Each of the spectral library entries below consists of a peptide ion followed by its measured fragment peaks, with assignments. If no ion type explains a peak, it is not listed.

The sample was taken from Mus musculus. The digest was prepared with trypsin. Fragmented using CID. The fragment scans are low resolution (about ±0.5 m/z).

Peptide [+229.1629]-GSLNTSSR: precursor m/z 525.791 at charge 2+
  m/z 175.1 I 4.8 y1
  m/z 486.9 I 7.6 b3
  m/z 516.9 I 100.0 parent-H2O^2
  m/z 601.2 I 12.5 b4
  m/z 702.3 I 16.3 b5
  m/z 764.2 I 4.4 y7
  m/z 789.2 I 19.8 b6
  m/z 858.2 I 4.2 b7-H2O
  m/z 876.1 I 9.9 b7
  m/z 877.0 I 4.6 b7 M+1
Match confidence: almost certain, 99%

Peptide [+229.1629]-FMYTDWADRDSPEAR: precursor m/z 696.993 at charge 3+
  m/z 246.1 I 17.0 y2
  m/z 415.7 I 9.4 y7^2
  m/z 509.2 I 30.9 y9^2
  m/z 528.1 I 17.5 y13^3
  m/z 537.3 I 96.0 b6^2
  m/z 559.1 I 14.1 y5
  m/z 601.9 I 100.0 y10^2
  m/z 671.3 I 11.1 b3
  m/z 691.3 I 15.2 parent-H2O^3
  m/z 766.0 I 51.2 b10^2
  m/z 887.2 I 53.8 b5
  m/z 888.3 I 15.7 b5 M+1
  m/z 922.7 I 99.2 b13^2
  m/z 958.3 I 11.7 b14^2
  m/z 1073.4 I 18.0 b6
Match confidence: almost certain, 99%

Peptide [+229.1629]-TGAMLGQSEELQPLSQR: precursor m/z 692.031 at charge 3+
  m/z 459.1 I 10.0 b3
  m/z 553.2 I 7.0 b9^2
  m/z 600.1 I 94.6 y5
  m/z 601.2 I 34.5 y5 M+1
  m/z 617.3 I 54.1 b10^2
  m/z 657.5 I 11.1 y11^2
  m/z 674.0 I 100.0 b11^2
  m/z 703.1 I 12.0 b5
  m/z 728.2 I 27.2 y6
  m/z 737.8 I 25.8 b12^2
  m/z 843.2 I 17.3 b14^2
  m/z 886.9 I 7.6 b15^2
  m/z 888.2 I 13.8 b7
  m/z 889.3 I 9.6 b7 M+1
  m/z 1233.4 I 10.4 b10
Match confidence: almost certain, 99%